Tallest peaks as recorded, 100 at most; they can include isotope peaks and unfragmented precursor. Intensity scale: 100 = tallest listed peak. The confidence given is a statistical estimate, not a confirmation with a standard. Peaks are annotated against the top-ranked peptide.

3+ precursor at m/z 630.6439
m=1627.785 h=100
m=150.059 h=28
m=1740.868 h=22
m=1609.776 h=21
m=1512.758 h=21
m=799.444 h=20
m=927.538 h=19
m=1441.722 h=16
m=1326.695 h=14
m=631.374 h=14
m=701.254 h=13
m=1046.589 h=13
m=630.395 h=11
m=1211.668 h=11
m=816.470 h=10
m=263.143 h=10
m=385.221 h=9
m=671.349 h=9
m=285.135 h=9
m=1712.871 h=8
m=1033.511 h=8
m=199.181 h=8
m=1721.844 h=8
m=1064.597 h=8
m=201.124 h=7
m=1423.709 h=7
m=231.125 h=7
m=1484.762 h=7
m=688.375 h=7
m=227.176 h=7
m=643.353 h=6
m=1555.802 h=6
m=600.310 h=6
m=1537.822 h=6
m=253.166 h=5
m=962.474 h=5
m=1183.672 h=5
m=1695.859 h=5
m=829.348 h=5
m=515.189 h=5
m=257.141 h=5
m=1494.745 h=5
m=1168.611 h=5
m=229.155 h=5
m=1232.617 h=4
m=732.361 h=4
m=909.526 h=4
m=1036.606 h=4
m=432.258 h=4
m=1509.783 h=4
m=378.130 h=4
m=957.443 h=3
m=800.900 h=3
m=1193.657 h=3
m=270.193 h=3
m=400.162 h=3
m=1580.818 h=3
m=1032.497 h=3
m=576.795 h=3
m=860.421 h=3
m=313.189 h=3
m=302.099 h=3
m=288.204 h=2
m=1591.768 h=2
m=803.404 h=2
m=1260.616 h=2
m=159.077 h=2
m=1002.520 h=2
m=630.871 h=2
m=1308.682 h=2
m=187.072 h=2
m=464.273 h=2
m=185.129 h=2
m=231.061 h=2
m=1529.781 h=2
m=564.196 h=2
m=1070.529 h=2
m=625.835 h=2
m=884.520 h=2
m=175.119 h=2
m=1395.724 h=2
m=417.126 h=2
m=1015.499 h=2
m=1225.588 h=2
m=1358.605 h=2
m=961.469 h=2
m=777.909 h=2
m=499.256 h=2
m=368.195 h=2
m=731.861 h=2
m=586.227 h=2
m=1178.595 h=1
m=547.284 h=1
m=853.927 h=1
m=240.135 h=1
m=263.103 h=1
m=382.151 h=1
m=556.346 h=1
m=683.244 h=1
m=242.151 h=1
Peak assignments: y1 = 150.06 | internal-SA = 159.08 | internal-DA = 187.07 | internal-DD = 231.06 | b2-NH3 = 253.17 | b4^2 = 257.14 | internal-FD = 263.10 | y2 = 263.14 | b2 = 270.19 | internal-HF = 285.14 | internal-DDA = 302.10 | b3-NH3 = 368.20 | internal-FDD = 378.13 | b3 = 385.22 | internal-HFD = 400.16 | internal-DDAD = 417.13 | b8^2 = 464.27 | internal-HFDD = 515.19 | b5 = 600.31 | a6 = 643.35 | b6 = 671.35 | b7 = 799.44 | b8-H2O = 909.53 | b8 = 927.54 | a9 = 1036.61 | b9-H2O = 1046.59 | b9 = 1064.60 | a10 = 1183.67 | b10-H2O = 1193.66 | b10 = 1211.67 | b11-H2O = 1308.68 | b11 = 1326.70 | b12-H2O = 1423.71 | b12 = 1441.72 | a13 = 1484.76 | b13-H2O = 1494.75 | b13 = 1512.76 | b14-H2O = 1609.78 | b14 = 1627.79 | a15 = 1712.87 | b15 = 1740.87
Peptide call: IRDQSAKKHFDDADLM - 99%
Modifications: none
Molecular formula: C80H128N24O27S
Monoisotopic mass: 1888.9101 Da
Protein: Ribosomal RNA processing protein 1 homolog (rrp-1, Q18674)
Location: 35-50
Species: Caenorhabditis elegans
Peptide ends: one end was not made by the enzyme
Order not fixed by the main ion series: I1-R2

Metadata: The material is from Caenorhabditis elegans. Experimental condition: strain: syp-4::ha(ie29); gfp::cosa-1(meIs8); genotype: HA-tagged SYP-4, GFP-tagged COSA-1; material: meiotic nuclei from germline; time: young adult (48 hours after L1); medium: peptone-enriched nematode growth medium with E. coli OP50; treatment: bait: anti-HA antibody (SYP-4::HA); extract: anti-HA immunoprecipitation, in-gel digestion. Digest: chymotrypsin.